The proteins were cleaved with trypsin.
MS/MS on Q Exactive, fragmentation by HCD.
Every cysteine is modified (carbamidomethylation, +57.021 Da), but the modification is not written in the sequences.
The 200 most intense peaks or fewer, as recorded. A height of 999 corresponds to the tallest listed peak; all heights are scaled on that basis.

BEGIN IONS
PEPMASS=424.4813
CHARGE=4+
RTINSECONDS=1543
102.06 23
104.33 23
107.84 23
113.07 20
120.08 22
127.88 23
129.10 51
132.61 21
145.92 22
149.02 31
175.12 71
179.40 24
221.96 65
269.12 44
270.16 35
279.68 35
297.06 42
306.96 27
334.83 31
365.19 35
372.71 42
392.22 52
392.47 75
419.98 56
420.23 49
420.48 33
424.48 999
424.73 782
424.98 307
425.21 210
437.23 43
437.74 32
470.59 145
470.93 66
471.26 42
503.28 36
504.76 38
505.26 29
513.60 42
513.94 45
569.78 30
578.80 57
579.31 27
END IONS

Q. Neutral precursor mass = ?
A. 1693.896 Da, where the mass equals 4 times (m/z − 1.00728).

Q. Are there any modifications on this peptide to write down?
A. Modifications to report: none.

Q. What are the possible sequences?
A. ERPRPSVEGEQVRR
Reliability: 99%

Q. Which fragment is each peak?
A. {"424.48": "parent++++", "424.73": "parent++++ isotope", "424.98": "parent++++ 2nd isotope", "470.59": "y12+++", "392.47": "y13++++ isotope", "175.12": "y1", "470.93": "y12+++ isotope", "578.80": "y10++", "419.98": "parent-H2O++++", "392.22": "y13++++", "420.23": "parent-NH3++++", "269.12": "b2-NH3", "437.23": "y7++", "471.26": "y12+++ 2nd isotope", "372.71": "y6++", "504.76": "b9++", "279.68": "y4++", "270.16": "b4++", "365.19": "b3-H2O", "420.48": "parent-NH3++++ isotope", "437.74": "y7++ isotope", "505.26": "b9++ isotope", "102.06": "a1"}